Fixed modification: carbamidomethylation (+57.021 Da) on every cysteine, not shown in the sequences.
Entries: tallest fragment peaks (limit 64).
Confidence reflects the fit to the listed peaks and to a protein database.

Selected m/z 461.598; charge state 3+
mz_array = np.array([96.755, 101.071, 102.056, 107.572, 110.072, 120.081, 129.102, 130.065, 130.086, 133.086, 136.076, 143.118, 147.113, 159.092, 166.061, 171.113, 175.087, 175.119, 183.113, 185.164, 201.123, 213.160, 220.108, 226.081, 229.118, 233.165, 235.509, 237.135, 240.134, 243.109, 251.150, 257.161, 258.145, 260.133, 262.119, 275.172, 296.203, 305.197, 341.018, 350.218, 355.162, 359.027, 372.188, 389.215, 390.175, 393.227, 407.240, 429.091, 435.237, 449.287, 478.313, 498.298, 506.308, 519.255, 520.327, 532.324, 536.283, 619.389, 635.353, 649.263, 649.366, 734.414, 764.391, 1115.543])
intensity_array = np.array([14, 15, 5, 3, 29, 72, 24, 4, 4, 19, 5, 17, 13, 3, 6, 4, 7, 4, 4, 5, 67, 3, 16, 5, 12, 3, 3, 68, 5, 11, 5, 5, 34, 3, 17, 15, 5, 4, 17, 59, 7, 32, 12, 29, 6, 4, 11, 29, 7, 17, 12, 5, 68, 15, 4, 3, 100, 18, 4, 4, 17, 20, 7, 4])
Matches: {"VHLVGIDIFNQK": 0.99}
Modified residues: none | Molecular formula: C64H103N17O17 | Theoretical neutral mass: 1381.7718 Da | Backbone bonds with an ion: 10 of 11 | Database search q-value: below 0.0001 | From protein: Eukaryotic translation initiation factor 5A (TRIADDRAFT_27257, B3RZU6)
Peaks accounted for: 147.113 y1+, 275.172 y2+, 389.215 y3+, 536.283 y4+, 649.366 y5+, 764.391 y6+, 237.135 b2+, 350.218 b3+, 449.287 b4+, 506.308 b5+, 619.389 b6+, 734.414 b7+, 129.102 y1-H2O+, 130.086 y1-NH3+, 257.161 y2-H2O+, 258.145 y2-NH3+, 372.188 y3-NH3+, 519.255 y4-NH3+, 260.133 y4-NH3++, 478.313 a5+, 143.118 GI-CO internal, 171.113 GI internal, 185.164 LV-CO internal, 201.123 ID-CO internal, 213.160 LV internal, 229.118 ID internal, 243.109 NQ internal, 251.150 HL internal, 262.119 FN internal, 390.175 FNQ internal, 407.240 HLVG internal, 101.071 Imm-Q, 110.072 Imm-H, 120.081 Imm-F

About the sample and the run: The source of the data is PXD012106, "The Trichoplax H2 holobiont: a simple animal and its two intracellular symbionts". The material is from Trichoplax sp. H2. Sample conditions: material: whole animals. Proteolysis was carried out with trypsin. Setup: Q Exactive, HCD.